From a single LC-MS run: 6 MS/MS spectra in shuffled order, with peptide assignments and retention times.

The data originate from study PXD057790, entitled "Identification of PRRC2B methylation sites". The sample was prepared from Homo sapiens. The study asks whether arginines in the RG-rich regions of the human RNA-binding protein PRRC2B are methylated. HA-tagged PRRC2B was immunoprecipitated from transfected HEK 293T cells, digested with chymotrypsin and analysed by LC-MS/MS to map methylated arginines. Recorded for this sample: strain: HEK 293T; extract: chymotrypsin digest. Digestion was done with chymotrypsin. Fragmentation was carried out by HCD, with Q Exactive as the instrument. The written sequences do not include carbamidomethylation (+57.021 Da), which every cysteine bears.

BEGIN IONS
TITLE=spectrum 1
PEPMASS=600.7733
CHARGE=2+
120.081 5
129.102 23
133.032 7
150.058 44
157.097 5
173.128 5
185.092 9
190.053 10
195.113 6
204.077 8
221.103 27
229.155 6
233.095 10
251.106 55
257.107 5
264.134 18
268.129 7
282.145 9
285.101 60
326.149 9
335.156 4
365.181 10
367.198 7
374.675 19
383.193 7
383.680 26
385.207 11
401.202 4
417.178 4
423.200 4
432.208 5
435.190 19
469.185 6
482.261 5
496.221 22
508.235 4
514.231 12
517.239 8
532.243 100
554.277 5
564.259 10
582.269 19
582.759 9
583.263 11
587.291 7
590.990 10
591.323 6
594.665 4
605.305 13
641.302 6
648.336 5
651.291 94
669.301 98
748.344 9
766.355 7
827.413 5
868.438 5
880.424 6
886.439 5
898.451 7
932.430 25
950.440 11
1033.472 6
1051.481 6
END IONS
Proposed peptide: M[Oxidation]HPSLSPPSTM
Confidence: 98%
Annotation:
* 150.058 = y1+ +M
* 251.106 = y2+ +T
* 435.190 = y4+ +PS
* 532.243 = y5+ +P
* 285.101 = b2+ +M[Oxidation]H
* 469.185 = b4+ +PS
* 582.269 = b5+ +L
* 669.301 = b6+ +S
* 335.156 = b6++
* 766.355 = b7+ +P
* 383.680 = b7++
* 432.208 = b8++ +P
* 950.440 = b9+ +S
* 1051.481 = b10+ +T
* 233.095 = y2-H2O+
* 417.178 = y4-H2O+
* 514.231 = y5-H2O+
* 221.103 = b2-CH4SO+
* 564.259 = b5-H2O+
* 605.305 = b6-CH4SO+
* 651.291 = b6-H2O+
* 326.149 = b6-H2O++
* 748.344 = b7-H2O+
* 374.675 = b7-H2O++
* 423.200 = b8-H2O++
* 886.439 = b9-CH4SO+
* 932.430 = b9-H2O+
* 1033.472 = b10-H2O+
* 517.239 = b10-H2O++
* 257.107 = a2+
* 554.277 = a5+
* 641.302 = a6+
* 157.097 = int PS-CO
* 185.092 = int PS
* 195.113 = int PP
* 264.134 = int SPP-H2O
* 282.145 = int SPP
* 383.193 = int PPST
* 385.207 = int PSLS
* 482.261 = int PSLSP
Elution time: 33.6 minutes

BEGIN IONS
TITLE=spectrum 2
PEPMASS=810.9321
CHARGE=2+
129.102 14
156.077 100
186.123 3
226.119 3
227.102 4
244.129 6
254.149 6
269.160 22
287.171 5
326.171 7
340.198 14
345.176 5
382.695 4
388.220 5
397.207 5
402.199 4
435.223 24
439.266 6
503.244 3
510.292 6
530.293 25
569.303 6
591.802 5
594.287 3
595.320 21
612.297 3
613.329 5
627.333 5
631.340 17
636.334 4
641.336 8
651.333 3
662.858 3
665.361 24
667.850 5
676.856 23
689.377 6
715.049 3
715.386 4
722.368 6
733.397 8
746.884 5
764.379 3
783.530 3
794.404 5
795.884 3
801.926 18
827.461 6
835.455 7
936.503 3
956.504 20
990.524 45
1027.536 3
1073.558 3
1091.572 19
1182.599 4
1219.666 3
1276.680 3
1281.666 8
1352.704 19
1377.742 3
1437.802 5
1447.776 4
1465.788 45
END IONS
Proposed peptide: KDTGKTPVEPEVAIH
Confidence: 99%
Annotation:
* 156.077 = y1+ +H
* 269.160 = y2+ +I
* 340.198 = y3+ +A
* 439.266 = y4+ +V
* 665.361 = y6+ +PE
* 794.404 = y7+ +E
* 990.524 = y9+ +PV
* 1091.572 = y10+ +T
* 1219.666 = y11+ +K
* 1276.680 = y12+ +G
* 1377.742 = y13+ +T
* 689.377 = y13++
* 746.884 = y14++ +D
* 244.129 = b2+ +KD
* 345.176 = b3+ +T
* 402.199 = b4+ +G
* 530.293 = b5+ +K
* 631.340 = b6+ +T
* 827.461 = b8+ +PV
* 956.504 = b9+ +E
* 1182.599 = b11+ +PE
* 591.802 = b11++
* 1281.666 = b12+ +V
* 641.336 = b12++
* 1352.704 = b13+ +A
* 676.856 = b13++
* 1465.788 = b14+ +I
* 733.397 = b14++
* 1073.558 = y10-H2O+
* 226.119 = b2-H2O+
* 227.102 = b2-NH3+
* 613.329 = b6-H2O+
* 667.850 = b13-H2O++
* 1447.776 = b14-H2O+
* 1437.802 = a14+
* 801.926 = parent-H2O++
* 186.123 = int GK
* 287.171 = int TGK
* 326.171 = int PVE
* 388.220 = int TGKT
* 397.207 = int PEVA
* 510.292 = int PEVAI
* 651.333 = int PVEPEV
Elution time: 27.9 minutes

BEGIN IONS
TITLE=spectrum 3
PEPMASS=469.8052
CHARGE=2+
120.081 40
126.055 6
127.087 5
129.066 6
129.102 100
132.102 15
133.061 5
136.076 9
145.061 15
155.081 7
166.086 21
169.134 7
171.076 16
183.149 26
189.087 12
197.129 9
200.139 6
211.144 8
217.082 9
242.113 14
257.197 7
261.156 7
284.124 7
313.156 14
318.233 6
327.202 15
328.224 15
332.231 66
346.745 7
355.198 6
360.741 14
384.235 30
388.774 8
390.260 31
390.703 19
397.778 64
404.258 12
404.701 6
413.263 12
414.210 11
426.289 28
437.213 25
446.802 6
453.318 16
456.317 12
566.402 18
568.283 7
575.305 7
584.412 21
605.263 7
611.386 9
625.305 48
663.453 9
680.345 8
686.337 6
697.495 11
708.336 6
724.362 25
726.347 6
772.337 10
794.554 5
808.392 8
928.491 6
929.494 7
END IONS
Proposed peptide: SGPIKKPVL
Confidence: 99%
Annotation:
* 132.102 = y1+ +L
* 328.224 = y3+ +PV
* 456.317 = y4+ +K
* 584.412 = y5+ +K
* 697.495 = y6+ +I
* 794.554 = y7+ +P
* 397.778 = y7++
* 426.289 = y8++ +G
* 145.061 = b2+ +SG
* 242.113 = b3+ +P
* 355.198 = b4+ +I
* 611.386 = b6+ +KK
* 404.258 = b8++ +PV
* 327.202 = a4+
* 453.318 = int KKPV
* 663.453 = int PIKKPV
Elution time: 27.8 minutes

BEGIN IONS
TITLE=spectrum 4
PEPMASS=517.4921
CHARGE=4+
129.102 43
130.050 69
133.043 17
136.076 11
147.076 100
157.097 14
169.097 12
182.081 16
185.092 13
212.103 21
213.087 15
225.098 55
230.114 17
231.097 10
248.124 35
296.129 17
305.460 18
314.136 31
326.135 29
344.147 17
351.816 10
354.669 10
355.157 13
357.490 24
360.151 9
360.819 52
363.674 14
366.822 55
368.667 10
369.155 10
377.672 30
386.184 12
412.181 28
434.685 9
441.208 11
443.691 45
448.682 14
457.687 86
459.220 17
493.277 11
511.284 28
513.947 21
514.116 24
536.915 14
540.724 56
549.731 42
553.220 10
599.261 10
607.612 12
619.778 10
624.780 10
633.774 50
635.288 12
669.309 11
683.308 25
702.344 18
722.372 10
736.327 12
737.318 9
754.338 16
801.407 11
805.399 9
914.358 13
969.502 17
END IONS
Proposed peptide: HSHPGTHCPSPAVKDPNTQ
Confidence: 99%
Annotation:
* 147.076 = y1+ +Q
* 248.124 = y2+ +T
* 459.220 = y4+ +PN
* 702.344 = y6+ +KD
* 801.407 = y7+ +V
* 969.502 = y9+ +PA
* 225.098 = b2+ +HS
* 754.338 = b7+
* 377.672 = b7++
* 457.687 = b8++ +C
* 305.460 = b8+++
* 549.731 = b10++ +PS
* 366.822 = b10+++
* 633.774 = b12++ +PA
* 683.308 = b13++ +V
* 536.915 = b15+++ +KD
* 130.050 = y1-NH3+
* 230.114 = y2-H2O+
* 231.097 = y2-NH3+
* 441.208 = y4-H2O+
* 344.147 = b3-H2O+
* 736.327 = b7-H2O+
* 368.667 = b7-H2O++
* 448.682 = b8-H2O++
* 540.724 = b10-H2O++
* 157.097 = int PS-CO
* 169.097 = int PA
* 185.092 = int PS
* 212.103 = int PN
* 213.087 = int DP
* 511.284 = int PAVKD
* 553.220 = int PGTHC
* 133.043 = immonium C(cam)
Elution time: 19.3 minutes

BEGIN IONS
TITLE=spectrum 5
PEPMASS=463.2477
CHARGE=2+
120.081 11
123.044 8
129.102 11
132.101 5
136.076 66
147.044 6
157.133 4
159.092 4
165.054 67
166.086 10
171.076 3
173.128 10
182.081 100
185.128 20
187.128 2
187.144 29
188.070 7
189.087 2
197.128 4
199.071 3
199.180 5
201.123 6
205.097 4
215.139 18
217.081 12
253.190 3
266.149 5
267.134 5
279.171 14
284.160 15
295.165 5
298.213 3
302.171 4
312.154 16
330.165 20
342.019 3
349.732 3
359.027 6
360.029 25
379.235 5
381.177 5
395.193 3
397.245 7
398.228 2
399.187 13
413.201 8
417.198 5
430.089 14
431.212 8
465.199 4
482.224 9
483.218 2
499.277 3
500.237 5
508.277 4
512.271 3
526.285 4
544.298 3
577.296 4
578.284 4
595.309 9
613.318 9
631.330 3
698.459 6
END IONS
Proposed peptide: TLDTLSIY
Confidence: 99%
Annotation:
* 182.081 = y1+ +Y
* 295.165 = y2+ +I
* 215.139 = b2+ +TL
* 330.165 = b3+ +D
* 431.212 = b4+ +T
* 544.298 = b5+ +L
* 631.330 = b6+ +S
* 197.128 = b2-H2O+
* 312.154 = b3-H2O+
* 413.201 = b4-H2O+
* 526.285 = b5-H2O+
* 613.318 = b6-H2O+
* 187.144 = a2+
* 302.171 = a3+
* 173.128 = int LS-CO
* 189.087 = int DT-CO
* 199.071 = int DT-H2O
* 201.123 = int LS
* 217.081 = int DT
* 417.198 = int DTLS
* 136.076 = immonium Y
Elution time: 49.1 minutes

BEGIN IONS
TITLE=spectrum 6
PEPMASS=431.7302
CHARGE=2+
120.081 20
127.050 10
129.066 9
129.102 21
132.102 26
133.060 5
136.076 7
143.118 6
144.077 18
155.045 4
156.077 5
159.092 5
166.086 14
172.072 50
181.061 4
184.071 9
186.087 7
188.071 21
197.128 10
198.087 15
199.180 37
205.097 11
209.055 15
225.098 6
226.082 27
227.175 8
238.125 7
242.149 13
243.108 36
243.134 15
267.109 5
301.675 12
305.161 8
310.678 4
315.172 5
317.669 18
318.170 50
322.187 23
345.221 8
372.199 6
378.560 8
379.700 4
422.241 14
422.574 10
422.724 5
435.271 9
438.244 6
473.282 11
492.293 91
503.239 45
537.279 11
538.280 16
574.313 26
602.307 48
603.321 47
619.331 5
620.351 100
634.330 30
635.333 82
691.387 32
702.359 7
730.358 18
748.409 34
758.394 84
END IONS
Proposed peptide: NGAQGIRF
Confidence: 99%
Annotation:
* 166.086 = y1+ +F
* 322.187 = y2+ +R
* 435.271 = y3+ +I
* 492.293 = y4+ +G
* 620.351 = y5+ +Q
* 310.678 = y5++
* 691.387 = y6+ +A
* 748.409 = y7+ +G
* 172.072 = b2+ +NG
* 243.108 = b3+ +A
* 305.161 = y2-NH3+
* 603.321 = y5-NH3+
* 155.045 = b2-NH3+
* 225.098 = b3-H2O+
* 226.082 = b3-NH3+
* 144.077 = a2+
* 422.724 = parent-H2O++
* 120.081 = immonium F
Elution time: 33.8 minutes